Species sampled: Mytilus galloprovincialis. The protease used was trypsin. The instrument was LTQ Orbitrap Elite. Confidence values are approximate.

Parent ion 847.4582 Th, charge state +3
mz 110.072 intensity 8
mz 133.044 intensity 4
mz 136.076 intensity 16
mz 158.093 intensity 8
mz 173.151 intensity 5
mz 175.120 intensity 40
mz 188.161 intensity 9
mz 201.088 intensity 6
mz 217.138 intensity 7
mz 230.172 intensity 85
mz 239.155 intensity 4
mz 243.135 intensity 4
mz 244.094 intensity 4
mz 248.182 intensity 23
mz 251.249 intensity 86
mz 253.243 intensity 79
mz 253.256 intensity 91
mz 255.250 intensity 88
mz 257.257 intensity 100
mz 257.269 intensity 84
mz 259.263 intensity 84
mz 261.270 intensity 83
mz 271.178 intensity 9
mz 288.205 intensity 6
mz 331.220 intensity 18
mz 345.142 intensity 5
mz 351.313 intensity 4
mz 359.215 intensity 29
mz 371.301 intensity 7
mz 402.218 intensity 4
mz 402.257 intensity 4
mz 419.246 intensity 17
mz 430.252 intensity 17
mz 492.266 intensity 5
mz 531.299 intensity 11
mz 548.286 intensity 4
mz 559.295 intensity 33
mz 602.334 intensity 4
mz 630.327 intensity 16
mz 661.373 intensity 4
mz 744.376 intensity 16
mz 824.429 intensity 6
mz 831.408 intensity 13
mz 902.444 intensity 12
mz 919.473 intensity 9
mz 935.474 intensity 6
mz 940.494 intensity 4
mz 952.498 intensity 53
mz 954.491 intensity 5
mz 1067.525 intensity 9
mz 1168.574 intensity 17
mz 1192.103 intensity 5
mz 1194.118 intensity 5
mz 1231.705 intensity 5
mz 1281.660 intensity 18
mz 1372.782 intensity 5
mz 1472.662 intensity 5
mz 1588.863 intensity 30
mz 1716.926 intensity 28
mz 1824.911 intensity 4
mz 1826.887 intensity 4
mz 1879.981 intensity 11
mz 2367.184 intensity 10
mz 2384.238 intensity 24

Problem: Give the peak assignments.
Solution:
mz,ion
175.12,y(1) +R
288.21,y(2) +L
419.25,y(3) +M
548.29,y(4) +E
661.37,y(5) +L
824.43,y(6) +Y
952.50,y(7) +Q
1067.53,y(8) +D
1168.57,y(9) +T
1281.66,y(10) +L
359.22,b(1) +[TMT6plex]-E
430.25,b(2) +A
559.30,b(3) +E
630.33,b(4) +A
744.38,b(5) +N
831.41,b(6) +S
902.44,b(7) +A
1372.78,b(9) +K[TMT6plex]L
1588.86,b(11) +TD
1716.93,b(12) +Q
1879.98,b(13) +Y
940.49,b(13)++
158.09,y(1)-NH3
271.18,y(2)-NH3
402.22,y(3)-NH3
935.47,y(7)-NH3
331.22,a(1)
402.26,a(2)
531.30,a(3)
602.33,a(4)
345.14,TDQ internal
136.08,imm. Y
230.17,intact tag

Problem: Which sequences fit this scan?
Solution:
  [TMT6plex]-EAEANSAK[TMT6plex]LTDQYLEMLR (prob. 0.99)

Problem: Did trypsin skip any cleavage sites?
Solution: Total missed: 1 (after K8).

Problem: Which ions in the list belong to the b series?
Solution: b1, b2, b3, b4, b5, b6, b7, b9, b11, b12 and b13.